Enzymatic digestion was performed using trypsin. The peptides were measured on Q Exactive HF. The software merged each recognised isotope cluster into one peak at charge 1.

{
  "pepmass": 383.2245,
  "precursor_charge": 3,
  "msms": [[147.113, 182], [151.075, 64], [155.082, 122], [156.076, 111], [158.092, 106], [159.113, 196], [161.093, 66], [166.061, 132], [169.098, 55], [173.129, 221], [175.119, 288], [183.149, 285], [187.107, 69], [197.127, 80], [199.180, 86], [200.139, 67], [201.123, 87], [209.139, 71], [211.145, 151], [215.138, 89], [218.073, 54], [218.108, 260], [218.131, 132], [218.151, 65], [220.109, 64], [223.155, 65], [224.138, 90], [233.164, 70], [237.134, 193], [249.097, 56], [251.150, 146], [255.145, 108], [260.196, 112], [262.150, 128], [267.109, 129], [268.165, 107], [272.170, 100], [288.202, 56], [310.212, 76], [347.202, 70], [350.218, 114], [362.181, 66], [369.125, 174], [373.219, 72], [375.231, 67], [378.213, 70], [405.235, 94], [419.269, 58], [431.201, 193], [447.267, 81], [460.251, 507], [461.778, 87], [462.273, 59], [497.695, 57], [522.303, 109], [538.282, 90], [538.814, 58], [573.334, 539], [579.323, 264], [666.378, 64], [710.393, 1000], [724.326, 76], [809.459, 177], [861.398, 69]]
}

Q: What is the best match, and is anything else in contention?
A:
1. AGPLVHLSTPR: very strong, 99%

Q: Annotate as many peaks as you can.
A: {"158.092": "y1-NH3", "175.119": "y1", "255.145": "y2-NH3", "268.165": "internal-GPL", "272.170": "y2", "310.212": "internal-PLV", "350.218": "internal-LVH", "373.219": "y3", "405.235": "y7++", "447.267": "internal-PLVH", "460.251": "y4", "461.778": "y8++", "538.814": "y10++", "573.334": "y5", "710.393": "y6", "809.459": "y7"}

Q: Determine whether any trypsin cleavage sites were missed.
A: No missed cleavages.

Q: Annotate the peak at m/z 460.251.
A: The m/z 460.251 peak is y4, meaning the last 4 residues (STPR), charge 1+.

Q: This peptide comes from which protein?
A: Methylcrotonoyl-CoA carboxylase subunit alpha, mitochondrial (MCCC1, Q96RQ3), residues 399 to 409.

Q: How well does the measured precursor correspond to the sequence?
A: Compared with the calculated m/z (383.2243), the error amounts to +0.6 ppm.